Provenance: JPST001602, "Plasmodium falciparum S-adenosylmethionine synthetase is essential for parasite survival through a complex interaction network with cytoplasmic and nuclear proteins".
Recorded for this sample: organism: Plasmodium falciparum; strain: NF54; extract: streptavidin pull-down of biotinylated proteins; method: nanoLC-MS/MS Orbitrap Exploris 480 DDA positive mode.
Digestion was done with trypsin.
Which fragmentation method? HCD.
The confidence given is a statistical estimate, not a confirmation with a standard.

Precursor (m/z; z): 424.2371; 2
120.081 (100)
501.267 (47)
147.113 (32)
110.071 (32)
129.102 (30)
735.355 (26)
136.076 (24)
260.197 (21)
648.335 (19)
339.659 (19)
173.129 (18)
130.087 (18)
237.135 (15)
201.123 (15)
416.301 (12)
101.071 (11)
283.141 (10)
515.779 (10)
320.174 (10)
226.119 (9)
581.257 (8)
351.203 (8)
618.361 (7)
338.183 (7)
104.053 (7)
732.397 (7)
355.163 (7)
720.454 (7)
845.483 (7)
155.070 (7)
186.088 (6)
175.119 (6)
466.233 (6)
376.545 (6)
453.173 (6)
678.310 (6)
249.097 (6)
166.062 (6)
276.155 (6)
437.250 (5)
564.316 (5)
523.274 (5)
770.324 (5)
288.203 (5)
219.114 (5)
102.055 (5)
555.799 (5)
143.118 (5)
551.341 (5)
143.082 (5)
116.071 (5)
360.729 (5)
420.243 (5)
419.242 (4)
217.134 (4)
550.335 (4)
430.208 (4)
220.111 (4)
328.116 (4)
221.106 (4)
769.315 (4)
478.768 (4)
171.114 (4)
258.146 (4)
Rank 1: TQSDKLR - more likely than not
Measured neutral mass: 846.460 Da
Annotation:
120.081 (100) (none)
501.267 (47) (none)
147.113 (32) (none)
110.071 (32) (none)
129.102 (30) (none)
735.355 (26) (none)
136.076 (24) (none)
260.197 (21) (none)
648.335 (19) (none)
339.659 (19) (none)
173.129 (18) (none)
130.087 (18) (none)
237.135 (15) (none)
201.123 (15) (none)
416.301 (12) (y3)
101.071 (11) (imm Q)
283.141 (10) (none)
515.779 (10) (none)
320.174 (10) (none)
226.119 (9) (none)
581.257 (8) (none)
351.203 (8) (none)
618.361 (7) (y5)
338.183 (7) (none)
104.053 (7) (none)
732.397 (7) (none)
355.163 (7) (none)
720.454 (7) (none)
845.483 (7) (none)
155.070 (7) (none)
186.088 (6) (none)
175.119 (6) (y1)
466.233 (6) (none)
376.545 (6) (none)
453.173 (6) (none)
678.310 (6) (none)
249.097 (6) (none)
166.062 (6) (none)
276.155 (6) (none)
437.250 (5) (none)
564.316 (5) (none)
523.274 (5) (none)
770.324 (5) (none)
288.203 (5) (y2)
219.114 (5) (none)
102.055 (5) (none)
555.799 (5) (none)
143.118 (5) (none)
551.341 (5) (none)
143.082 (5) (none)
116.071 (5) (none)
360.729 (5) (none)
420.243 (5) (none)
419.242 (4) (none)
217.134 (4) (none)
550.335 (4) (none)
430.208 (4) (none)
220.111 (4) (none)
328.116 (4) (none)
221.106 (4) (none)
769.315 (4) (none)
478.768 (4) (none)
171.114 (4) (none)
258.146 (4) (none)